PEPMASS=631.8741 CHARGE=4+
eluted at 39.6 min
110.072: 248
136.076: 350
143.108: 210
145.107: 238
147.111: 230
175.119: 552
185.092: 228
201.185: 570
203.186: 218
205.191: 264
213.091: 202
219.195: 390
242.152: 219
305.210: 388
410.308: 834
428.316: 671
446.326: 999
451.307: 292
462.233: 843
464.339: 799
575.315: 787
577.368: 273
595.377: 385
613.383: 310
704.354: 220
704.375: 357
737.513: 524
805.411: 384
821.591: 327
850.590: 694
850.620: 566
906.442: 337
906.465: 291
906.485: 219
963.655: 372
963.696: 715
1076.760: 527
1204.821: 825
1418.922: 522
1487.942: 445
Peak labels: y1 (175.119), y4 (462.233), y5 (575.315), y6 (704.354), y7 (805.411), y8 (906.442), b1 (737.513), b2 (850.590), b3 (963.696), b4 (1076.760), b5 (1204.821), b7 (1418.922), b8-H2O (1487.942), internal LQ (242.152), tag ion (305.210)
Top candidate: (+304.21)-K(+304.21)LLLQVDSLTTELSAER
Certainty: 99%
Modified residues: an iTRAQ 8-plex tag on the N-terminus and an iTRAQ 8-plex tag on K1
Theoretical neutral mass: 2523.4733 Da
Precursor error: -2.4 ppm
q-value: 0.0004
Protein match: Myosin heavy chain 14 (MYH14, A0ABI8A7B1)
Protein positions: 1729-1745

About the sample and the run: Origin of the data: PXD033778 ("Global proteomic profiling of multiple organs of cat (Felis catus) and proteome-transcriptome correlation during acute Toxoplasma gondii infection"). The material is from Felis catus. Recorded for this sample: time: 7 days post-infection. Enzyme: trypsin. The mass spectrometer was TripleTOF 5600.